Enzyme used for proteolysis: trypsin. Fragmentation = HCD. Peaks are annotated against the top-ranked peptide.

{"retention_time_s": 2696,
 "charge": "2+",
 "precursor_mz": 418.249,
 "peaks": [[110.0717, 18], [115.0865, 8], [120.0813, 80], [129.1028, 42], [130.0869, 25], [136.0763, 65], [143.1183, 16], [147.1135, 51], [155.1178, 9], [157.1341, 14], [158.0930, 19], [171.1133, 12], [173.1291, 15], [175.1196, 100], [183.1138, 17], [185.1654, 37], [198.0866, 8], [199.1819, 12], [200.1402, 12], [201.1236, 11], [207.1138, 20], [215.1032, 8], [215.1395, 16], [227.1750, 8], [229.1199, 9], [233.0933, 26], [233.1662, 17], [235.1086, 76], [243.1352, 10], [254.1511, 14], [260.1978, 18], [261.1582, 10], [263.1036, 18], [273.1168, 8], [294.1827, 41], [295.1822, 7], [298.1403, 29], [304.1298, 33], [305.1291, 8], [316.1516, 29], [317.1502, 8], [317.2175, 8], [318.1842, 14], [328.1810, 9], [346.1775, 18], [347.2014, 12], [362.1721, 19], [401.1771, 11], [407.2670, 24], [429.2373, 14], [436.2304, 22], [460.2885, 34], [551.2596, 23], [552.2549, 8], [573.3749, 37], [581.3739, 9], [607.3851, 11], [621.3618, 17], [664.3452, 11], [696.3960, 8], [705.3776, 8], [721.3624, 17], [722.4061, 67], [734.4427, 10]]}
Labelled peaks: 147.1135 y1 +K, 294.1827 y2 +F, 407.2670 y3 +L, 607.3851 y5 +SL, 722.4061 y6 +N[+0.9840], 229.1199 b2 +IN[+0.9840], 316.1516 b3 +S, 429.2373 b4 +L, 129.1028 y1-H2O, 130.0869 y1-NH3, 298.1403 b3-H2O, 201.1236 a2, 120.0813 immonium F
Top hit: IN[+0.9840]SLLFK
Match confidence: 99%
Monoisotopic mass: 834.4851 Da | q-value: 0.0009